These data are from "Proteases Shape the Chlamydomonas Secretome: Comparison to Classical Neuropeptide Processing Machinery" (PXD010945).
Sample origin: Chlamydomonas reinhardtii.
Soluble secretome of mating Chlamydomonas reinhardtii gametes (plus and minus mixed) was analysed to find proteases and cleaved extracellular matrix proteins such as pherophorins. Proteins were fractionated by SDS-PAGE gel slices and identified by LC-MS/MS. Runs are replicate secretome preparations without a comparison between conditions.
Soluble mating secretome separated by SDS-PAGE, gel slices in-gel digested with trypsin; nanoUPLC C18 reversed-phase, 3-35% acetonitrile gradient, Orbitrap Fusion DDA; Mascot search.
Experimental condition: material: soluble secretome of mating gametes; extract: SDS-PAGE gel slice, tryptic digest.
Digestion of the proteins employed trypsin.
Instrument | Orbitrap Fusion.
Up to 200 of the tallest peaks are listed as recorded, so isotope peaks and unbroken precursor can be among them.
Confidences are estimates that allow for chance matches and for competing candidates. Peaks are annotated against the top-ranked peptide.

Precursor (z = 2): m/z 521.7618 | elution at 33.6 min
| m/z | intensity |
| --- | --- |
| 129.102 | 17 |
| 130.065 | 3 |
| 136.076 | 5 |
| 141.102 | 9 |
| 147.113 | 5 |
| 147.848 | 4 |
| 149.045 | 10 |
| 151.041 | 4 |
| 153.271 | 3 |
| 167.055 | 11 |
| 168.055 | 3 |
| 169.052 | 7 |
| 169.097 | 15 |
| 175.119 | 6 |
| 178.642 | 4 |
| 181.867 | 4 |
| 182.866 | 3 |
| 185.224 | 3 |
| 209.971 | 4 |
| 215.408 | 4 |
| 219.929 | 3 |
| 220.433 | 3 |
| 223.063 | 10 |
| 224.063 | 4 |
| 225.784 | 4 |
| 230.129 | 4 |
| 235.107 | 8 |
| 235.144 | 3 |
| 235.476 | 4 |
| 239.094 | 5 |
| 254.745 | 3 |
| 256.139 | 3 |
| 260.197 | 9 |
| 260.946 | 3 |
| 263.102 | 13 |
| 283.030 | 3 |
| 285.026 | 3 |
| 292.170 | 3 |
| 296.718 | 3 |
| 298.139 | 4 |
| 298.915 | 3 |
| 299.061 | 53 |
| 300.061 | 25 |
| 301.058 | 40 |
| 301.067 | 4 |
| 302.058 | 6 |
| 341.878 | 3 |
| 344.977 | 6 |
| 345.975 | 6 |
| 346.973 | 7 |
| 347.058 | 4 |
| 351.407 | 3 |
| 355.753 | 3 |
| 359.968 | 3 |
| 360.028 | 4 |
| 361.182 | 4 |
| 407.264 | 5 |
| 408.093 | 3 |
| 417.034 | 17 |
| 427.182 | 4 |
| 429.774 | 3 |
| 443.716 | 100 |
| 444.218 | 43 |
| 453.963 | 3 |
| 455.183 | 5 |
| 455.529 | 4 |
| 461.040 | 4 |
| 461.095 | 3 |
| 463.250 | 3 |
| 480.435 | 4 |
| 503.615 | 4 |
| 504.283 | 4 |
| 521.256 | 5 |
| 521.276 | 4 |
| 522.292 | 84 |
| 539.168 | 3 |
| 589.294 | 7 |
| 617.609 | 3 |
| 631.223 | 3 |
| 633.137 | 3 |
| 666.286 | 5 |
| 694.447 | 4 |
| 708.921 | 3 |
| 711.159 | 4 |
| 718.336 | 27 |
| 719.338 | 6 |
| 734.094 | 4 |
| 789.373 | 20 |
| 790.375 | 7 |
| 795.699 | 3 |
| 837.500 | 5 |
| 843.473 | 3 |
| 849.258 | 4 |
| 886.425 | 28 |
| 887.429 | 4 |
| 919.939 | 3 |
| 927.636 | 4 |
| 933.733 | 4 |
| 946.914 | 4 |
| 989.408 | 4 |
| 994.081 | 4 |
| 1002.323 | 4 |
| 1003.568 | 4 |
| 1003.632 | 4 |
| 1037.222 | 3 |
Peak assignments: a2 (129.102); y1 (175.119); int. PAE (298.139); y3 (361.182); int. PAEE (427.182); y8++ (443.716); y8++ M+1 (444.218); y5 (589.294); y6 (718.336); y6 M+1 (719.338); y7 (789.373); y7 M+1 (790.375); y8 (886.425); y8 M+1 (887.429)
Candidate: GVPAEEVGER (99%)
PTMs: none
Elemental formula: C43H71N13O17
Calculated monoisotopic mass: 1041.5091 Da
Precursor mass error: -0.0 ppm
Matched intensity: 32%
Bonds covered: 6 of 9
From protein: RNA 3'-terminal-phosphate cyclase (ATP) (CHLRE_01g053288v5, A0A2K3E872)
Taxon: Chlamydomonas reinhardtii